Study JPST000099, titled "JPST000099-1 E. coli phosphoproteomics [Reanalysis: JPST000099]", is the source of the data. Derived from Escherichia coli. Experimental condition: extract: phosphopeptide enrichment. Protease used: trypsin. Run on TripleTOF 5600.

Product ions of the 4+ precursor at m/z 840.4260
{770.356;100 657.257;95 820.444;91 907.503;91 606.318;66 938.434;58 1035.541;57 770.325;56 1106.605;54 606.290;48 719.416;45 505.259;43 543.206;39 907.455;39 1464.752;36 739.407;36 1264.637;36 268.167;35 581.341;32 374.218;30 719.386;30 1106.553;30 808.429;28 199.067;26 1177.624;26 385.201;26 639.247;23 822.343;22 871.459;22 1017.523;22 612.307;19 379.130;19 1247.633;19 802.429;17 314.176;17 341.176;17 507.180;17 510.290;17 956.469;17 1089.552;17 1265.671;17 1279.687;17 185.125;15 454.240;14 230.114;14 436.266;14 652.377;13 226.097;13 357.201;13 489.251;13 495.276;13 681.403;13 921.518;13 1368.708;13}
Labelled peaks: 374.22 y3 +QAR | 505.26 y4 +M | 606.32 y5 +T | 719.39 y6 +I | 820.44 y7 +T | 907.46 y8 +S | 454.24 y8++ | 1035.54 y9 +Q | 1106.55 y10 +A | 1177.62 y11 +A | 1264.64 y12 +S | 543.21 b5 | 657.26 b6 +N | 770.33 b7 +L | 802.43 y7-H2O | 1017.52 y9-H2O | 1089.55 y10-NH3 | 1247.63 y12-NH3 | 639.25 b6-H2O | 938.43 b9-H2O | 230.11 AAS internal | 268.17 PVA internal
Suggested sequence: (pyro)-QSSEQNLSVPVALEAASSIAESAAQSTITMQAR, 90%
Formula: C139H232N40O54S | Calculated monoisotopic mass: 3357.6358 Da | Precursor error: +11.6 ppm | Share of listed intensity explained: 50% | Cleavages seen: 13 of 32 | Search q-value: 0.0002 | Protein match: PEP-dependent dihydroxyacetone kinase, ADP-binding subunit DhaL (dhaL, P76014) | Position in protein: 143-175 | Stretches of unproven order: Q1-Q5, S8-E21, Q31-R33